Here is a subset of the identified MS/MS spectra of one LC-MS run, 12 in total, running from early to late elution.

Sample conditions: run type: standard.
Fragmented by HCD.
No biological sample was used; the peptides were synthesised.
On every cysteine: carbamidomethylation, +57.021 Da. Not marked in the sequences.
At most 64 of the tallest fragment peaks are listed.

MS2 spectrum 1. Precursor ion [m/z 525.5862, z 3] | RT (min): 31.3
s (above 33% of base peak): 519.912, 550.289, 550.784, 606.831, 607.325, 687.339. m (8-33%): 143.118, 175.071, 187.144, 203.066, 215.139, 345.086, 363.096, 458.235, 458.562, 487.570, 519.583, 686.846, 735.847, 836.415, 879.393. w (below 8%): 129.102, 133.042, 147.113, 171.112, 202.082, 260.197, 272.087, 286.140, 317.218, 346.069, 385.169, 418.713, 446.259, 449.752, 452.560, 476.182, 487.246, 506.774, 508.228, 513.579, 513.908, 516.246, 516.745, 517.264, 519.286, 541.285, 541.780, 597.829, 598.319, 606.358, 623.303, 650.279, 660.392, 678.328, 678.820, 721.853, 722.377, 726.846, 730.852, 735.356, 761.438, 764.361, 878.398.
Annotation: 147.113 (y1), 317.218 (y3), 446.259 (y4), 660.392 (y6), 761.438 (y7), 449.752 (y8^2), 506.774 (y9^2), 550.289 (y10^2), 606.831 (y11^2), 686.846 (y12^2), 458.235 (y12^3), 487.246 (y13^3), 203.066 (b2), 363.096 (b3), 476.182 (b4), 129.102 (y1-18), 541.285 (y10-18^2), 541.780 (y10-17^2), 597.829 (y11-18^2), 598.319 (y11-17^2), 678.328 (y12-17^2), 721.853 (y13-17^2), 345.086 (b3-18), 175.071 (a2), 519.583 (p-18^3), 519.912 (p-17^3), 143.118 (int. IG-28), 171.112 (int. IG), 187.144 (int. TI-28), 202.082 (int. SN), 215.139 (int. TI), 133.042 (imm(C(cam)))
What it could be:
1. DSCISNHTTIEIGK (confidence 0.99)

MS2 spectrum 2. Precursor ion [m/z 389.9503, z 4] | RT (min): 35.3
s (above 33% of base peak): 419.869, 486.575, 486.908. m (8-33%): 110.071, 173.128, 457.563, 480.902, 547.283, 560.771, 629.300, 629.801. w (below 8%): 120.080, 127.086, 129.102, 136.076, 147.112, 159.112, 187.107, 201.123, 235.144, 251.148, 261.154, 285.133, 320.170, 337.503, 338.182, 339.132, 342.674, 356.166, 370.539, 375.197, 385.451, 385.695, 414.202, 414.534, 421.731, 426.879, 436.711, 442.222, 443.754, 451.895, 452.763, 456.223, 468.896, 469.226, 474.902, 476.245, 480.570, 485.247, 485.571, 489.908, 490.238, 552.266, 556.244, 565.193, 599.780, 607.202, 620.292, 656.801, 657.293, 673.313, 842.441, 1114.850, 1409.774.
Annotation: 147.112 (y1), 261.154 (y2), 375.197 (y3), 476.245 (y4), 547.283 (y5), 342.674 (y6^2), 436.711 (y8^2), 560.771 (y10^2), 629.300 (y11^2), 419.869 (y11^3), 457.563 (y12^3), 486.575 (y13^3), 187.107 (b2), 337.503 (b9^3), 129.102 (y1-18), 620.292 (y11-18^2), 159.112 (a2), 385.695 (p-17^4), 173.128 (int. SL-28), 201.123 (int. SL), 251.148 (int. LH), 285.133 (int. HF), 320.170 (int. SLH-18), 338.182 (int. SLH), 485.247 (int. SLHF), 110.071 (imm(H)), 120.080 (imm(F)), 486.908 (y13^3 M+1), 629.801 (y11^2 M+1)
What it could be:
1. VSLHFTSTHATNNK (confidence 0.99)

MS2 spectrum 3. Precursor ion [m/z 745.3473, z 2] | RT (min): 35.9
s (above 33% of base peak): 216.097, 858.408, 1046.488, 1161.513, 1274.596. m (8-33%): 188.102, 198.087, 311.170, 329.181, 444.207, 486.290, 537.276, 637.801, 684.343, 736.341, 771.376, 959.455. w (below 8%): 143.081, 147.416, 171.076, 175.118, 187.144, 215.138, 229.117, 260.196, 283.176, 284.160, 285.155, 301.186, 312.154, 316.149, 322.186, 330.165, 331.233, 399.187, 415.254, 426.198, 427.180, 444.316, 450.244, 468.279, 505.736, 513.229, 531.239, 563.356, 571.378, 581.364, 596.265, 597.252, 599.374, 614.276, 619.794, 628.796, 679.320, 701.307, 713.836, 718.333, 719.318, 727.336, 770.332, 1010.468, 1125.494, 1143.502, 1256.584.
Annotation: 175.118 (y1), 322.186 (y2), 450.244 (y3), 537.276 (y4), 684.343 (y5), 771.376 (y6), 858.408 (y7), 959.455 (y8), 1046.488 (y9), 1161.513 (y10), 1274.596 (y11), 637.801 (y11^2), 216.097 (b2), 329.181 (b3), 444.207 (b4), 531.239 (b5), 719.318 (b7), 1143.502 (y10-18), 1256.584 (y11-18), 628.796 (y11-18^2), 679.320 (y12-18^2), 198.087 (b2-18), 311.170 (b3-18), 312.154 (b3-17), 426.198 (b4-18), 427.180 (b4-17), 513.229 (b5-18), 614.276 (b6-18), 701.307 (b7-18), 188.102 (a2), 301.186 (a3), 736.341 (p-18^2), 187.144 (int. TI-28), 215.138 (int. TI), 229.117 (int. ID), 316.149 (int. IDS), 330.165 (int. TID)
What it could be:
1. NTIDSTSSFSQFR (confidence 0.99)

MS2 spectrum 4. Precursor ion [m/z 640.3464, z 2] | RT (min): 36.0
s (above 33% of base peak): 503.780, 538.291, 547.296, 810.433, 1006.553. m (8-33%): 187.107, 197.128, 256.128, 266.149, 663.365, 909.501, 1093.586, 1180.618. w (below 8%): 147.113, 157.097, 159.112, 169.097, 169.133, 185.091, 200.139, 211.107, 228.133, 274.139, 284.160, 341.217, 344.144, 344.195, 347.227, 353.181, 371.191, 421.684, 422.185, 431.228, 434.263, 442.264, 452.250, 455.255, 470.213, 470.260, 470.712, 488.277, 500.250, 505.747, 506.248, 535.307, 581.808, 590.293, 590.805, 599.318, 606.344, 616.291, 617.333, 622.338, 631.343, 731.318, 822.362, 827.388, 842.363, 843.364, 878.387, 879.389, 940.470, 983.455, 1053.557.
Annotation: 147.113 (y1), 347.227 (y3), 434.263 (y4), 535.307 (y5), 606.344 (y6), 663.365 (y7), 810.433 (y8), 909.501 (y9), 455.255 (y9^2), 1006.553 (y10), 503.780 (y10^2), 1093.586 (y11), 547.296 (y11^2), 1180.618 (y12), 187.107 (b2), 274.139 (b3), 371.191 (b4), 470.260 (b5), 617.333 (b6), 538.291 (y11-18^2), 581.808 (y12-18^2), 169.097 (b2-18), 256.128 (b3-18), 353.181 (b4-18), 452.250 (b5-18), 599.318 (b6-18), 159.112 (a2), 442.264 (a5), 631.343 (p-18^2), 157.097 (int. SP-28), 169.133 (int. PV-28), 185.091 (int. SP), 197.128 (int. PV), 266.149 (int. SPV-18), 284.160 (int. SPV), 344.195 (int. PVF), 431.228 (int. SPVF)
What it could be:
1. VSSPVFGATSSIK (confidence 0.99)

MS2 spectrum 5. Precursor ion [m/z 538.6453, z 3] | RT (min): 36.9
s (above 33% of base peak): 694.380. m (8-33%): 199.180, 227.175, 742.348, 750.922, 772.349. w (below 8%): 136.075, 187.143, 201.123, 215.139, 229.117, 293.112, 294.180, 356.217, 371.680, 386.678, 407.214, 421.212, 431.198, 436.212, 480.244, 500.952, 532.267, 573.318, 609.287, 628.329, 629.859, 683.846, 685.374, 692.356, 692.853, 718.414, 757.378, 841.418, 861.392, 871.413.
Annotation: 718.414 (y6), 573.318 (y10^2), 629.859 (y11^2), 694.380 (y12^2), 750.922 (y13^2), 500.952 (y13^3), 227.175 (b2), 356.217 (b3), 685.374 (y12-18^2), 199.180 (a2), 187.143 (int. LT-28), 215.139 (int. LT), 136.075 (imm(Y))
What it could be:
1. IIELNGQKPPLTYK (confidence 0.90)

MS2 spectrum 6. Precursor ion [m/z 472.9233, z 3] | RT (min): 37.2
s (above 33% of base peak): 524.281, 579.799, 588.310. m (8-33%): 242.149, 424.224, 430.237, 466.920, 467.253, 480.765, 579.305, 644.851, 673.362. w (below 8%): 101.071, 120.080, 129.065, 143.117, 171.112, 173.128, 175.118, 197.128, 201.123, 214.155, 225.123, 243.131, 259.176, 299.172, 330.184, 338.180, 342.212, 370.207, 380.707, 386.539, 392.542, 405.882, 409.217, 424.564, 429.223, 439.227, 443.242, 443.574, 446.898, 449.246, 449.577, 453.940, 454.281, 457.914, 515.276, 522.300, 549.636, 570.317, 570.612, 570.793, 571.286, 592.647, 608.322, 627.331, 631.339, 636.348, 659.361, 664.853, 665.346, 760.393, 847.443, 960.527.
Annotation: 175.118 (y1), 338.180 (y2), 409.217 (y3), 522.300 (y4), 659.361 (y5), 330.184 (y5^2), 380.707 (y6^2), 847.443 (y7), 424.224 (y7^2), 960.527 (y8), 480.765 (y8^2), 524.281 (y9^2), 588.310 (y10^2), 392.542 (y10^3), 644.851 (y11^2), 430.237 (y11^3), 673.362 (y12^2), 449.246 (y12^3), 129.065 (b2), 242.149 (b3), 370.207 (b4), 570.317 (b6), 515.276 (y9-18^2), 579.305 (y10-18^2), 579.799 (y10-17^2), 664.853 (y12-17^2), 439.227 (b5-18), 101.071 (a2), 214.155 (a3), 342.212 (a4), 466.920 (p-18^3), 143.117 (int. GL-28), 171.112 (int. GL), 173.128 (int. SL-28), 201.123 (int. SL), 299.172 (int. GLQ), 449.577 (y12^3 M+1), 467.253 (p-18^3 M+1)
What it could be:
1. AGLQSLSTHLAYR (confidence 0.99)

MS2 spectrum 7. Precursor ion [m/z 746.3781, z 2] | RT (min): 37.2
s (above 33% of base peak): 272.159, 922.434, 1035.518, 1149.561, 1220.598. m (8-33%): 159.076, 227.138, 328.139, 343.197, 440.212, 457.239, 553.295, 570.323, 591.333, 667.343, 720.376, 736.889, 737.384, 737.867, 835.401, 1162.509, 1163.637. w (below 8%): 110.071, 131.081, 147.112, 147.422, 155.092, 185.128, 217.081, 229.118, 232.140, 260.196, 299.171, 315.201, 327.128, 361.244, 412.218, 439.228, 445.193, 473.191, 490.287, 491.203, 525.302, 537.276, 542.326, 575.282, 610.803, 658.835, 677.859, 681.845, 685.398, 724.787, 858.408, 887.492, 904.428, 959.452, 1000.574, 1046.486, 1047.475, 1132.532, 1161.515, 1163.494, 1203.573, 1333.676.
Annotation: 147.112 (y1), 260.196 (y2), 361.244 (y3), 490.287 (y4), 591.333 (y5), 720.376 (y6), 835.401 (y7), 922.434 (y8), 1035.518 (y9), 1149.561 (y10), 575.282 (y10^2), 1220.598 (y11), 610.803 (y11^2), 1333.676 (y12), 667.343 (y12^2), 159.076 (b2), 272.159 (b3), 343.197 (b4), 457.239 (b5), 570.323 (b6), 904.428 (y8-18), 1132.532 (y10-17), 1203.573 (y11-17), 658.835 (y12-17^2), 439.228 (b5-18), 440.212 (b5-17), 553.295 (b6-17), 131.081 (a2), 315.201 (a4), 542.326 (a6), 737.867 (p-17^2), 185.128 (int. AL), 299.171 (int. LAN), 445.193 (int. LSDE)
What it could be:
1. SALANLSDETETLK (confidence 0.99)

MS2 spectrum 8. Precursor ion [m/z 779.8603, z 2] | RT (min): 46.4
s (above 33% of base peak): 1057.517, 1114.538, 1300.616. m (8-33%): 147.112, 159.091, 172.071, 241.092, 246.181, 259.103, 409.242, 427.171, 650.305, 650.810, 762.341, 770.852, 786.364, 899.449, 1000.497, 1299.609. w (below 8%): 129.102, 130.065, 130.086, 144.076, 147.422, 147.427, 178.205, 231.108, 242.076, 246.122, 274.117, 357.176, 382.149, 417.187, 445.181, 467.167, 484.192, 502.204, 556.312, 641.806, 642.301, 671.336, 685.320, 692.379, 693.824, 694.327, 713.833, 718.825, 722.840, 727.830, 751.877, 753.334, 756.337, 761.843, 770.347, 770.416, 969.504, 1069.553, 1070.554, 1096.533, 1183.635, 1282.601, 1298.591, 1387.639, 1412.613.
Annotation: 147.112 (y1), 246.181 (y2), 409.242 (y3), 556.312 (y4), 671.336 (y5), 786.364 (y6), 899.449 (y7), 1000.497 (y8), 1057.517 (y9), 1114.538 (y10), 1300.616 (y11), 650.810 (y11^2), 1387.639 (y12), 694.327 (y12^2), 722.840 (y13^2), 172.071 (b2), 259.103 (b3), 445.181 (b4), 502.204 (b5), 1412.613 (b13), 129.102 (y1-18), 130.086 (y1-17), 1096.533 (y10-18), 1282.601 (y11-18), 641.806 (y11-18^2), 642.301 (y11-17^2), 685.320 (y12-18^2), 713.833 (y13-18^2), 241.092 (b3-18), 242.076 (b3-17), 427.171 (b4-18), 484.192 (b5-18), 756.337 (b8-17), 144.076 (a2), 231.108 (a3), 417.187 (a4), 770.852 (p-18^2), 246.122 (int. SW-28), 274.117 (int. SW), 159.091 (imm(W))
What it could be:
1. NGSWGGTLDDFYVK (confidence 0.99)

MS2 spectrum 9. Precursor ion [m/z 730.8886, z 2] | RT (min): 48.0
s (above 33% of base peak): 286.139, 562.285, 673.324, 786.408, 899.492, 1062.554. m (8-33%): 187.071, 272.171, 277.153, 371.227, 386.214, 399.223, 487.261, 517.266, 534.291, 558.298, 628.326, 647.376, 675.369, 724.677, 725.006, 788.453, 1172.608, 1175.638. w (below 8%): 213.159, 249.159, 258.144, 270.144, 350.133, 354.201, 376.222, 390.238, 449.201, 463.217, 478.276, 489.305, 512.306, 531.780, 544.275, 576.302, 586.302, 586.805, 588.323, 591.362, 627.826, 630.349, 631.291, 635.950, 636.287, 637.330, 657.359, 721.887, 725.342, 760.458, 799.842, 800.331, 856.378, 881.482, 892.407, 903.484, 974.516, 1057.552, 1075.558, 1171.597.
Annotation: 272.171 (y2), 386.214 (y3), 487.261 (y4), 558.298 (y5), 673.324 (y6), 786.408 (y7), 899.492 (y8), 1062.554 (y9), 531.780 (y9^2), 1175.638 (y10), 588.323 (y10^2), 187.071 (b2), 286.139 (b3), 399.223 (b4), 562.285 (b5), 675.369 (b6), 788.453 (b7), 903.484 (b8), 974.516 (b9), 1075.558 (b10), 881.482 (y8-18), 544.275 (b5-18), 657.359 (b6-18), 1057.552 (b10-18), 1171.597 (b11-18), 258.144 (a3), 371.227 (a4), 534.291 (a5), 647.376 (a6), 760.458 (a7), 721.887 (p-18^2), 213.159 (int. VL), 249.159 (int. LY-28), 277.153 (int. LY), 376.222 (int. VLY), 390.238 (int. LYI), 489.305 (int. VLYI)
What it could be:
1. GEVLYILDATNPR (confidence 0.99)

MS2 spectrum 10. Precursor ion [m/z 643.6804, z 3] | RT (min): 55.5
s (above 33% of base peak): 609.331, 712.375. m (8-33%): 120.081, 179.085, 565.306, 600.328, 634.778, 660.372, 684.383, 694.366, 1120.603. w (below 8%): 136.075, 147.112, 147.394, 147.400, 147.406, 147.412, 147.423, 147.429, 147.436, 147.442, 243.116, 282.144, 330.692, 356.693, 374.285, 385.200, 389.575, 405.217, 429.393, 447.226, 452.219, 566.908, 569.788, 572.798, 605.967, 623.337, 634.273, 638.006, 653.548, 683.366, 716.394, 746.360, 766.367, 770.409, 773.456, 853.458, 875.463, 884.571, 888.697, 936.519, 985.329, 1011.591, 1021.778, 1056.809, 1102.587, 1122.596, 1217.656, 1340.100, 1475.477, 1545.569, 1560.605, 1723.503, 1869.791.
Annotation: 147.112 (y1), 660.372 (y6), 330.692 (y6^2), 773.456 (y7), 936.519 (y8), 1120.603 (y10), 1217.656 (y11), 609.331 (y11^2), 452.219 (b5), 565.306 (b6), 712.375 (b7), 356.693 (b7^2), 405.217 (b8^2), 447.226 (y4-17), 1102.587 (y10-18), 600.328 (y11-18^2), 694.366 (b7-18), 569.788 (b11-18^2), 684.383 (a7), 638.006 (p-17^3), 282.144 (int. PPS), 120.081 (imm(F)), 136.075 (imm(Y))
What it could be:
1. HSGGLIFPPSYIPVVMSK (confidence 0.90)

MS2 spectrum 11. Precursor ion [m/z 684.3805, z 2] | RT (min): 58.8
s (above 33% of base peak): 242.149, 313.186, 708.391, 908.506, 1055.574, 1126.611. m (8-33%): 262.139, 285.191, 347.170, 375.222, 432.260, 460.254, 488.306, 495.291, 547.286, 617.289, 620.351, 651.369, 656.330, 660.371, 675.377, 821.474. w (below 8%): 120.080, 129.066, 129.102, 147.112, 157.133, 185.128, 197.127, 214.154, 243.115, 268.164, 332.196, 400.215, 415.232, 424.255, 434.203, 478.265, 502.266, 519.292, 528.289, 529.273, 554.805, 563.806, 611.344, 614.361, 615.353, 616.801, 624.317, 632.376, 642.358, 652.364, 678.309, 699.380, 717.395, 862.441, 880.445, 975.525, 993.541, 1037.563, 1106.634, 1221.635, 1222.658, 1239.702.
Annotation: 147.112 (y1), 262.139 (y2), 375.222 (y3), 488.306 (y4), 651.369 (y5), 708.391 (y6), 821.474 (y7), 908.506 (y8), 1055.574 (y9), 528.289 (y9^2), 1126.611 (y10), 563.806 (y10^2), 1239.702 (y11), 620.351 (y11^2), 129.066 (b2), 242.149 (b3), 313.186 (b4), 460.254 (b5), 547.286 (b6), 660.371 (b7), 717.395 (b8), 880.445 (b9), 993.541 (b10), 129.102 (y1-18), 1037.563 (y9-18), 554.805 (y10-18^2), 1222.658 (y11-17), 611.344 (y11-18^2), 529.273 (b6-18), 642.358 (b7-18), 699.380 (b8-18), 862.441 (b9-18), 975.525 (b10-18), 214.154 (a3), 285.191 (a4), 432.260 (a5), 519.292 (a6), 632.376 (a7), 675.377 (p-18^2), 157.133 (int. AI-28), 185.128 (int. AI), 332.196 (int. IAF), 120.080 (imm(F))
What it could be:
1. GAIAFSLGYLLDK (confidence 0.99)

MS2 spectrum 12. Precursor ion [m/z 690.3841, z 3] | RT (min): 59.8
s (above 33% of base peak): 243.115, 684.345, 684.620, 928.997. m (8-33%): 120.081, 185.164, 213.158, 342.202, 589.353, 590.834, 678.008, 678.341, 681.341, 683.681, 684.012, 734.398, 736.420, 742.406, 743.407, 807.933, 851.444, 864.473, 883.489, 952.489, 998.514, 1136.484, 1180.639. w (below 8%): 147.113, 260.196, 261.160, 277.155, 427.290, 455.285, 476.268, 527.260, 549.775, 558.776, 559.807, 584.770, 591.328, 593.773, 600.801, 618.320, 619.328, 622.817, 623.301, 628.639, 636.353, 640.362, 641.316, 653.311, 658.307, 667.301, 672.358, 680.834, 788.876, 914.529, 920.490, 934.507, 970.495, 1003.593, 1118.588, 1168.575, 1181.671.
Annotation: 147.113 (y1), 970.495 (y9), 1180.639 (y11), 590.834 (y11^2), 640.362 (y12^2), 734.398 (y14^2), 807.933 (y15^2), 864.473 (y16^2), 928.997 (y17^2), 213.158 (b2), 342.202 (b3), 455.285 (b4), 952.489 (y9-18), 920.490 (y17-17^2), 185.164 (a2), 427.290 (a4), 120.081 (imm(F))
What it could be:
1. LVELFSTVPIGSHWGVLSK (confidence 0.90)